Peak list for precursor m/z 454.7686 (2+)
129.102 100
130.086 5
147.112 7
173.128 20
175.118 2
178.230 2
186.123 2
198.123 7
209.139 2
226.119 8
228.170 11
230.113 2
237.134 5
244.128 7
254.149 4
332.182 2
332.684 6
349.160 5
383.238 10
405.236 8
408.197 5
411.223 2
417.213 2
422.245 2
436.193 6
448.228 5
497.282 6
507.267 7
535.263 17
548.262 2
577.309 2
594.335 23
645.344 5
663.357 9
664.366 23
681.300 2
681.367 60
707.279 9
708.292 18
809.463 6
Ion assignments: 147.112: y1, 383.238: y3, 497.282: y4, 594.335: y5, 681.367: y6, 809.463: y7, 405.236: y7²⁺, 228.170: b2, 663.357: b6, 332.182: b6²⁺, 129.102: y1-H2O, 130.086: y1-NH3, 577.309: y5-NH3, 645.344: b6-H2O, 349.160: int. PNH, 436.193: int. SPNH, 448.228: int. PNHV
Proposed peptide: VKSPNHVK, probability 99%
Modified residues: none
Chemical formula: C40H69N13O11
Mass error: -1.4 ppm
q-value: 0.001
Order taken from the database: none

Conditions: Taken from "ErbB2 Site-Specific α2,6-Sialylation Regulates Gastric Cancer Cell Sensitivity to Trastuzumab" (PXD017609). The sample analysed here came from Homo sapiens. The sample: material: ErbB2 immunoprecipitate, gel band. Proteins were subjected to digestion with trypsin. Measured on Orbitrap Fusion (HCD).